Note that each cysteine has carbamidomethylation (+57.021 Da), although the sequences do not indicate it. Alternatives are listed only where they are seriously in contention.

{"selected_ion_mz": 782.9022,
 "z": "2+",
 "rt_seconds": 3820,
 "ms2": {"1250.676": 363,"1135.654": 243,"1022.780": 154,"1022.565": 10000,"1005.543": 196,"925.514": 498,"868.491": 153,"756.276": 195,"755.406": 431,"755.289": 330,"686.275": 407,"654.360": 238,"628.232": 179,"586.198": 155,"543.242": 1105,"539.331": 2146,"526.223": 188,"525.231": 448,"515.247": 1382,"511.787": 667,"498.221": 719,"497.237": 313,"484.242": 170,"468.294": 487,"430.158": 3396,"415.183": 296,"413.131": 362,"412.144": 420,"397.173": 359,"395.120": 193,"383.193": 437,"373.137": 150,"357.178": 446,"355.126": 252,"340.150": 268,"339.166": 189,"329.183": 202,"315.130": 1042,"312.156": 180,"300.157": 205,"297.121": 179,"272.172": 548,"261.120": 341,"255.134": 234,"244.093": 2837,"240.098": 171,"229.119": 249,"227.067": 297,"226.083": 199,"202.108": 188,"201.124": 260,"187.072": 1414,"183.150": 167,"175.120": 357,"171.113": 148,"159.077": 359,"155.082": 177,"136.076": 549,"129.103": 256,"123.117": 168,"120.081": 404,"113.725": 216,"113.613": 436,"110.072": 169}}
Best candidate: GEQDIPGLTDAPVPR - 99%
Modified residues: none
Elemental formula: C67H109N19O24
Calculated monoisotopic mass: 1563.7893 Da
Mass error: +0.4 ppm
Backbone bonds with an ion: 12 of 14
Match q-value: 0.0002
Source protein: 40S ribosomal protein S6 (Esi_0861_0003, D7G827)
Residues: 117-131
Organism: Ectocarpus siliculosus
Neutral mass: 1563.790 Da
Residues the ladder does not order: G1-E2, P12-V13
Peak labels: 155.082 -> int(PG) | 159.077 -> a2 | 171.113 -> int(GL) | 175.120 -> y1 | 187.072 -> b2 | 201.124 -> int(DI-CO) | 229.119 -> int(DI) | 244.093 -> int(QD) | 272.172 -> y2 | 297.121 -> b3-H2O | 315.130 -> b3 | 355.126 -> int(EQD-H2O) | 357.178 -> int(QDI) | 373.137 -> int(EQD) | 383.193 -> int(DIPG) | 412.144 -> b4-H2O | 413.131 -> b4-NH3 | 430.158 -> b4 | 468.294 -> y4 | 484.242 -> int(PGLTD) | 511.787 -> y10²⁺ | 515.247 -> a5 | 525.231 -> b5-H2O | 539.331 -> y5 | 543.242 -> b5 | 654.360 -> y6 | 755.406 -> y7 | 868.491 -> y8 | 925.514 -> y9 | 1005.543 -> y10-NH3 | 1022.565 -> y10 | 1135.654 -> y11 | 1250.676 -> y12

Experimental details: The sample analysed here came from Ectocarpus siliculosus. Proteins were subjected to digestion with trypsin. Setup: Q Exactive HF-X, HCD.